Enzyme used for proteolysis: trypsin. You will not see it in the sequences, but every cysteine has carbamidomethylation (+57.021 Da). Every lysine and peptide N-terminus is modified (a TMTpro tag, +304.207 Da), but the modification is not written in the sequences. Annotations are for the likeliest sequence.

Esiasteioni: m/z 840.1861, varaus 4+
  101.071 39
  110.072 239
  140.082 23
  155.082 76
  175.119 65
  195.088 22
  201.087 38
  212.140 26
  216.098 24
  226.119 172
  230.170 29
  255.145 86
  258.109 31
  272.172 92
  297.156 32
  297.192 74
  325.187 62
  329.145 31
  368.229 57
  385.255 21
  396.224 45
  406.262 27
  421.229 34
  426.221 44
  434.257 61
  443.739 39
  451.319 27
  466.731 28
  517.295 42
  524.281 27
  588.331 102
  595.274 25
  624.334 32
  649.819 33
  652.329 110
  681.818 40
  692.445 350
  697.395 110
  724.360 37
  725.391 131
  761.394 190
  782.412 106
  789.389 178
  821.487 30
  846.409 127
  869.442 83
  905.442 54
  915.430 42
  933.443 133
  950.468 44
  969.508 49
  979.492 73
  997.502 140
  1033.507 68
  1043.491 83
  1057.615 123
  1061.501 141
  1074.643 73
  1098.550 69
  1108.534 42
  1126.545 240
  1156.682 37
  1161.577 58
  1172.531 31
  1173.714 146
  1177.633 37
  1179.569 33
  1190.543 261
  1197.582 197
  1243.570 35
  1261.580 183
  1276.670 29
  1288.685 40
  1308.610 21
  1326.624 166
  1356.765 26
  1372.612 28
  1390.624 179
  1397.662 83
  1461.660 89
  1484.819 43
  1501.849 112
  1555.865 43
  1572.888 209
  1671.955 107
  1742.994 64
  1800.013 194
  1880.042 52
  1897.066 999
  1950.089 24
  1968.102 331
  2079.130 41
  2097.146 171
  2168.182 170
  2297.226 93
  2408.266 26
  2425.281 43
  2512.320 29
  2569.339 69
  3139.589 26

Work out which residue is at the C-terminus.
R (arginine).

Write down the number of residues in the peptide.
Residues: 30.

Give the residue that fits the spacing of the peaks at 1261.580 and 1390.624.
The gap amounts to 129.044; the matching residue is glutamate (E) at residue mass 129.043.

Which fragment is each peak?
y(1) +R = 175.119; y(2) +P = 272.172; y(3) +L = 385.255; y(6) +PPI = 692.445; y(7) +E = 821.487; y(9) +PR = 1074.643; y(10) +V = 1173.714; y(14) = 1501.849; y(15) +A = 1572.888; y(16) +V = 1671.955; y(17) +A = 1742.994; y(18) +G = 1800.013; y(19) +P = 1897.066; y(20) +A = 1968.102; y(21) +E = 2097.146; y(22) +A = 2168.182; y(23) +E = 2297.226; y(24) +Q = 2425.281; y(25) +S = 2512.320; y(26) +G = 2569.339; b(1) +E = 434.257; b(3) +M[Oxidation]A = 652.329; b(4) +H = 789.389; b(5) +G = 846.409; b(6) +S = 933.443; b(7) +Q = 1061.501; b(8) +E = 1190.543; b(9) +A = 1261.580; b(10) +E = 1390.624; b(11) +A = 1461.660; y(2)-NH3 = 255.145; y(3)-NH3 = 368.229; y(9)-NH3 = 1057.615; y(10)-NH3 = 1156.682; y(12)-NH3 = 1356.765; y(14)-NH3 = 1484.819; y(15)-NH3 = 1555.865; y(19)-NH3 = 1880.042; y(20)-H2O = 1950.089; y(21)-H2O = 2079.130; y(24)-NH3 = 2408.266; y(26)-NH3++ = 1276.670; b(2)-CH4SO = 517.295; b(3)-CH4SO = 588.331; b(4)-CH4SO = 725.391; b(5)-CH4SO = 782.412; b(6)-CH4SO = 869.442; b(6)-H2O = 915.430; b(7)-CH4SO = 997.502; b(7)-H2O = 1043.491; b(8)-CH4SO = 1126.545; b(8)-H2O = 1172.531; b(9)-CH4SO = 1197.582; b(9)-H2O = 1243.570; b(10)-CH4SO = 1326.624; b(10)-H2O = 1372.612; b(11)-CH4SO = 1397.662; a(1) = 406.262; a(3) = 624.334; a(4) = 761.394; a(6) = 905.442; a(7) = 1033.507; internal PG = 155.082; internal HG = 195.088; internal EA = 201.087; internal SQ = 216.098; internal APG = 226.119; internal QE = 258.109; internal APGA = 297.156; internal PGAV = 325.187; internal QEA = 329.145; internal PGAVA = 396.224; imm. Q = 101.071; imm. H = 110.072

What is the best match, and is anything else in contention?
EM[Oxidation]AHGSQEAEAPGAVAGAAEVPREPPILPR
Estimated probability: 0.99

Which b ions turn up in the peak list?
b1, b3, b4, b5, b6, b7, b8, b9, b10 and b11.